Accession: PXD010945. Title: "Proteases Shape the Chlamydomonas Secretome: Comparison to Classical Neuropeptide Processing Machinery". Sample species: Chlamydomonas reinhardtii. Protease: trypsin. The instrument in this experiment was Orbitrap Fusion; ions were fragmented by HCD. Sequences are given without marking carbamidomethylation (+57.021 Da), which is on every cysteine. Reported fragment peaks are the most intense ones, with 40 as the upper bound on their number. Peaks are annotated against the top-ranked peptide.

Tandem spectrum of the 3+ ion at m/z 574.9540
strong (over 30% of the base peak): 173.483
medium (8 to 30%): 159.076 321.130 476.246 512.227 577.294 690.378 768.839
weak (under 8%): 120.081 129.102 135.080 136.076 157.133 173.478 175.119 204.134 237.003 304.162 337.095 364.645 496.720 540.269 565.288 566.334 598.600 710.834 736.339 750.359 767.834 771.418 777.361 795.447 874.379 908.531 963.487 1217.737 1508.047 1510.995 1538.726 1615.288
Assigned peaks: 175.119 = y1, 304.162 = y2, 476.246 = y4, 577.294 = y5, 690.378 = y6, 120.081 = imm F
ID: SFVHM(ox)LNSTLTATER
Confidence in the match: fairly confident, 90%
Mods: oxidation on M5; Calculated mass: 1721.8407 Da; Cleavages seen: 5 of 14; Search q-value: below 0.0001; From protein: serine--tRNA ligase (CHLRE_03g189400v5, A8IRT6); Protein positions: 393-407; Organism: Chlamydomonas reinhardtii; Observed mass: 1721.840 Da; Order not fixed by the main ion series: S1-T9, A12-T13